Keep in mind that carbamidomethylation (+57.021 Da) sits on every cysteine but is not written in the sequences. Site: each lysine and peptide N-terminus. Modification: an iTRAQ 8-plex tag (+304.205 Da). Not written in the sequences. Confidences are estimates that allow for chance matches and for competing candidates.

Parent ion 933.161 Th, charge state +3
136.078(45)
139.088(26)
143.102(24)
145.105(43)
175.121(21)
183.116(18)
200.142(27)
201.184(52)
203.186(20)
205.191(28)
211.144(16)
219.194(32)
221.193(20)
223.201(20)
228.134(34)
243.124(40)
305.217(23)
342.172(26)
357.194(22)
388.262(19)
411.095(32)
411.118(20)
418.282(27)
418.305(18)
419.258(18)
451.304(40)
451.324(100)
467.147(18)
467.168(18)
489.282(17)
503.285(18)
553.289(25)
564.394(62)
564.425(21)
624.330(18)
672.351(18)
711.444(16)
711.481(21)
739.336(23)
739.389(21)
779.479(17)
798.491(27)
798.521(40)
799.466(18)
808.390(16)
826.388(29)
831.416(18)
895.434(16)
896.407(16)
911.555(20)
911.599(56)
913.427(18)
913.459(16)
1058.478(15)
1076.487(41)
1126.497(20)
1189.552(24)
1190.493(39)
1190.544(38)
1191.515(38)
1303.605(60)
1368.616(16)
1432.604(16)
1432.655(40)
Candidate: TM[+15.9949]ADSSYNLEVQNILSFLK
Confidence: very strong
Mods: oxidation on M2
Chemical formula: C110[13C]14H201N29[15N]2O39S
Intensity explained: 35%
Bonds covered: 13 of 18
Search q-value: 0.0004
Protein match: PH domain-containing protein (FERMT2, A0ABI7WSG6)
Position in protein: 490-508
Measured neutral mass: 2796.461 Da
What each peak is: 451.32 [y1] | 564.39 [y2] | 711.48 [y3] | 798.49 [y4] | 911.60 [y5] | 553.29 [b2] | 624.33 [b3] | 826.39 [b5] | 913.43 [b6] | 1076.49 [b7] | 1190.54 [b8] | 1303.61 [b9] | 1432.66 [b10] | 808.39 [b5-H2O] | 1058.48 [b7-H2O] | 136.08 [imm Y]

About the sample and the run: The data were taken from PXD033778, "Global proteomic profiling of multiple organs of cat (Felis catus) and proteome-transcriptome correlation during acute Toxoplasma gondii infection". Biological source: Felis catus. Sample details: time: 7 days post-infection. Proteins were subjected to digestion with trypsin. The experiment used TripleTOF 5600 as its mass spectrometer.